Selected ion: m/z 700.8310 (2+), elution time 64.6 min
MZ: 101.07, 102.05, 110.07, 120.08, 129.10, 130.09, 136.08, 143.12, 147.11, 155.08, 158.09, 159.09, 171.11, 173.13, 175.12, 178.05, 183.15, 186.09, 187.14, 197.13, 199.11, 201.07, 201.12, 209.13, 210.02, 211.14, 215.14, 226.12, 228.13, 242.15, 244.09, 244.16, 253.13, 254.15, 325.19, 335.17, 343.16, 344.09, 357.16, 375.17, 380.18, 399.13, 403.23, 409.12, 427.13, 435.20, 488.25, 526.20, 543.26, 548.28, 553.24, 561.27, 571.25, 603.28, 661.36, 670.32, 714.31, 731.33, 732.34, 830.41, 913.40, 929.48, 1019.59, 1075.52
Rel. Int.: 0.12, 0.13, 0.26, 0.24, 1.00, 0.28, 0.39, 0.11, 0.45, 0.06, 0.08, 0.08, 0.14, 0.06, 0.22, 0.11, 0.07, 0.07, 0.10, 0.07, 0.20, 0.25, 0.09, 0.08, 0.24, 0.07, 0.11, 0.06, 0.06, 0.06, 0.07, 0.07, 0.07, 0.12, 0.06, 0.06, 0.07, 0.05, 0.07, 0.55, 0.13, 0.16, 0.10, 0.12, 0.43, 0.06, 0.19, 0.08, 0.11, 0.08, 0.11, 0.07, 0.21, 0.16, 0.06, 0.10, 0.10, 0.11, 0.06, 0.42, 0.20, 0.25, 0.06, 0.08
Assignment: C(nem)DKVVQDLC(nem)K (confidence 0.99)
Mods: N-ethylmaleimide on C1 and N-ethylmaleimide on C9
Formula: C59H97N15O20S2
Theoretical neutral mass: 1399.6476 Da
Error: -0.1 ppm
Bond coverage: 8 of 9
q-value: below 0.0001
Source protein: Electron transfer flavoprotein subunit alpha, mitochondrial (Etfa, P13803)
Protein positions: 60-69
Species: Rattus norvegicus
Neutral mass: 1399.647 Da
Assigned peaks: 129.10: y1-H2O, 375.17: y2, 147.11: y1, 830.41: y6, 130.09: y1-NH3, 201.07: a1, 929.48: y7, 571.25: b4, 913.40: b7, 488.25: y3, 603.28: y4, 101.07: immonium Q, 731.33: y5, 543.26: a4, 553.24: b4-H2O, 714.31: y5-NH3, 670.32: b5, 343.16: VQD internal, 357.16: y2-H2O, 344.09: b2

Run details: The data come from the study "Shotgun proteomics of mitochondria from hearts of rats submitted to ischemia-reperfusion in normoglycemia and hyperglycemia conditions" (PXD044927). Material from Rattus norvegicus was analysed. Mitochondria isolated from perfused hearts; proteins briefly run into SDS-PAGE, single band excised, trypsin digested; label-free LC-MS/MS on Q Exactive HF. Recorded for this sample: material: cardiac mitochondria; treatment: ex vivo ischemia-reperfusion; medium: hyperglycemic Krebs-Henseleit buffer. The proteins had been digested by trypsin. The instrument in this experiment was Q Exactive HF.